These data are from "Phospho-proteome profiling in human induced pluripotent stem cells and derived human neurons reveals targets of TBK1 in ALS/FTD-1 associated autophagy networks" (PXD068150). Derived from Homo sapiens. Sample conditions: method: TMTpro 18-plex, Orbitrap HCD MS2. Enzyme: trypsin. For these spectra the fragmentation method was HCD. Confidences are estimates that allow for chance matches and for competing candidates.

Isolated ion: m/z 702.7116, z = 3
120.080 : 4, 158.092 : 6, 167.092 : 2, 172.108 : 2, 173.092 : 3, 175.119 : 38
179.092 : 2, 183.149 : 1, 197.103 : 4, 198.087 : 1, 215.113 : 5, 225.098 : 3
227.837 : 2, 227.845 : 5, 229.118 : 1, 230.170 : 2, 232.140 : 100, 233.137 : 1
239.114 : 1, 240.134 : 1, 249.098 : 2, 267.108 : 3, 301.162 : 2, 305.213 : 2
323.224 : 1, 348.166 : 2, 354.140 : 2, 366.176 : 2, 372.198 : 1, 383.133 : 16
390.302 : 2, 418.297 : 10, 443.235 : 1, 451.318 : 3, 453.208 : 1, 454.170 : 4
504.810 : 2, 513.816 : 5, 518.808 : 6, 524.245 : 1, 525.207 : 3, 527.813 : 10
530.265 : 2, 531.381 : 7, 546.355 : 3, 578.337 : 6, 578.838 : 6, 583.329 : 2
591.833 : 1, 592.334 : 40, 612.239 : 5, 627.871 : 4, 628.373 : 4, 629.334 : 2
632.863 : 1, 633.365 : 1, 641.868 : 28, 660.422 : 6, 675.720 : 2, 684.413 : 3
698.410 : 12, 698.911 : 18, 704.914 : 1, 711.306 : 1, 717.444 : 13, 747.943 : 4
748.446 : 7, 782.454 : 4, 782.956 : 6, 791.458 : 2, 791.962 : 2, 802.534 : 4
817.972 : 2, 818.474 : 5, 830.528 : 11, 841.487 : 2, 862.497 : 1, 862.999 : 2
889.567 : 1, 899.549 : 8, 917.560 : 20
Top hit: (tmtpro)-LIEGLSHEVIVSAAC(triox)GR 0.90
Molecular formula: C83[13C]7H153N23[15N]2O30S; Calculated mass: 2105.1111 Da; Error: +0.9 ppm; Matched intensity: 84%; Backbone bonds with an ion: 16 of 16; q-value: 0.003; From protein: Protein RCC2 (RCC2, Q9P258); Organism: Homo sapiens; Residues whose order the peaks leave open: none
Assignments: 158.092 = y_1-NH3, 175.119 = y_1, 197.103 = internal-SH-CO, 215.113 = y_2-NH3, 225.098 = internal-SH, 229.118 = internal-EV, 232.140 = y_2, 239.114 = internal-HE-CO, 249.098 = internal-HE-H2O, 267.108 = internal-HE, 305.213 = tag ion, 348.166 = internal-HEV-H2O, 354.140 = internal-SHE, 366.176 = internal-HEV, 383.133 = y_3, 390.302 = a_1, 418.297 = b_1, 453.208 = internal-SHEV, 454.170 = y_4, 518.808 = b_7-H2O^2+, 525.207 = y_5, 527.813 = b_7^2+, 531.381 = b_2, 583.329 = b_8-H2O^2+, 592.334 = b_8^2+, 612.239 = y_6, 632.863 = b_9-H2O^2+, 633.365 = b_9-H2O^2+ iso1, 641.868 = b_9^2+, 660.422 = b_3, 698.410 = b_10^2+, 698.911 = b_10^2+ iso1, 711.306 = y_7, 717.444 = b_4, 747.943 = b_11^2+, 748.446 = b_11^2+ iso1, 782.454 = b_12-H2O^2+, 782.956 = b_12-H2O^2+ iso1, 791.458 = b_12^2+, 791.962 = b_12^2+ iso1, 802.534 = a_5, 817.972 = b_13-H2O^2+, 830.528 = b_5, 862.497 = b_14^2+, 862.999 = b_14^2+ iso1, 889.567 = a_6, 899.549 = b_6-H2O, 917.560 = b_6